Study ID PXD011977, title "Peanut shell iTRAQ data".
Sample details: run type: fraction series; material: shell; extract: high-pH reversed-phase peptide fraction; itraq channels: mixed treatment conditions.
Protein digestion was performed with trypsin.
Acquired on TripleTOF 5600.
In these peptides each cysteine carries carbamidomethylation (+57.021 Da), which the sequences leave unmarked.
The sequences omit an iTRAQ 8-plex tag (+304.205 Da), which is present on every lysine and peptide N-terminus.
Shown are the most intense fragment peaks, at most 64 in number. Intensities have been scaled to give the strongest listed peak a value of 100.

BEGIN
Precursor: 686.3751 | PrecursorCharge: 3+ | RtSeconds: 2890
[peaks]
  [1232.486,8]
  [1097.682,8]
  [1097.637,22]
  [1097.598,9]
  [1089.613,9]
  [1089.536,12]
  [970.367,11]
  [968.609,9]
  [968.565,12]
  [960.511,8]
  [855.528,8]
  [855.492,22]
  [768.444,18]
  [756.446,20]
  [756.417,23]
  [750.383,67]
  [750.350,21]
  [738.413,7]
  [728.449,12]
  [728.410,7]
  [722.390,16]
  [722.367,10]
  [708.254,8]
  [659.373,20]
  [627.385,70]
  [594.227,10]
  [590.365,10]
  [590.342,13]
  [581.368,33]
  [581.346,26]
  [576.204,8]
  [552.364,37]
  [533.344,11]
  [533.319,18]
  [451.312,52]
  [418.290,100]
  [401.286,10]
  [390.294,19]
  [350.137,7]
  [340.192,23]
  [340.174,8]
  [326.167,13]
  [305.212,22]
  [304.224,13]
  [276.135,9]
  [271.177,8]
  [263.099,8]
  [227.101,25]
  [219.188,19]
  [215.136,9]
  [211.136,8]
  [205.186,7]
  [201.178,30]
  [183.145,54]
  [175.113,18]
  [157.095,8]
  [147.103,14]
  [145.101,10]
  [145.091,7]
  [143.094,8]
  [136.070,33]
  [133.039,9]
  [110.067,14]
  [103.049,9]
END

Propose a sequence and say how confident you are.
IN[Deamidated]GCPIELVEPEILR
Reliability: near certain, 99%

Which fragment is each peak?
| m/z | ion |
|---|---|
| 401.286 | y3 |
| 627.385 | y5 |
| 756.417 | y6 |
| 855.492 | y7 |
| 968.565 | y8 |
| 1097.637 | y9 |
| 418.290 | b1 |
| 533.319 | b2 |
| 590.342 | b3 |
| 750.383 | b4 |
| 960.511 | b6 |
| 1089.536 | b7 |
| 271.177 | y2-NH3 |
| 738.413 | y6-H2O |
| 326.167 | int. VEP |
| 305.212 | tag ion |

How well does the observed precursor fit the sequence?
Compared with the calculated m/z (686.3800), the error amounts to -7.1 ppm.

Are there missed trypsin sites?
The peptide contains none.

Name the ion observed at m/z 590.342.
It is b3 at m/z 590.342: the first 3 residues (ING), charge 1+.